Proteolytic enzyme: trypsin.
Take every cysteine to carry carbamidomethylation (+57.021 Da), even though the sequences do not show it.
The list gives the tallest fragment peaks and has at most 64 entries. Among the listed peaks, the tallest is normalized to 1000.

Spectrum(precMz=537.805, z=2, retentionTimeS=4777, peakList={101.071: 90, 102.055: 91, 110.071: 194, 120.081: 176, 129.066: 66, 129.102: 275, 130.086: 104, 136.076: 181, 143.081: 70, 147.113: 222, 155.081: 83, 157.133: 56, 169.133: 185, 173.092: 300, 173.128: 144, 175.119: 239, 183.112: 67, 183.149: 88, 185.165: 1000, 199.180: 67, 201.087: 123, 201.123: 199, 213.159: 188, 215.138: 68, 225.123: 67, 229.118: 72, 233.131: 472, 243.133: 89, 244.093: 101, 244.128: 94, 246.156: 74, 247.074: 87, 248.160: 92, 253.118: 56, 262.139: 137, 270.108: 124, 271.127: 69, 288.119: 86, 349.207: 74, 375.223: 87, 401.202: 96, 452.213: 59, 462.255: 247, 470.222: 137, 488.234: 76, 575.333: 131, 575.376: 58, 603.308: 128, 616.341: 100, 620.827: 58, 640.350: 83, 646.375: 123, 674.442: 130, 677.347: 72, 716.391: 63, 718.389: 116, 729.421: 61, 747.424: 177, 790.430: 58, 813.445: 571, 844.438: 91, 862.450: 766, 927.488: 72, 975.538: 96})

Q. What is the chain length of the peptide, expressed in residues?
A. Peptide length = 10 residues.

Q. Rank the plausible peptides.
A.
- VIDTALSIDK (confident)

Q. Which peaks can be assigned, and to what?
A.
129.102	y(1)-H2O+
130.086	y(1)-NH3+
147.113	y(1)+
185.165	a(2)+
213.159	b(2)+
244.128	y(2)-H2O+
262.139	y(2)+
270.108	internal DTA-H2O
288.119	internal DTA
375.223	y(3)+
401.202	internal IDTA
462.255	y(4)+
575.333	y(5)+
646.375	y(6)+
747.424	y(7)+
844.438	y(8)-H2O+
862.450	y(8)+
975.538	y(9)+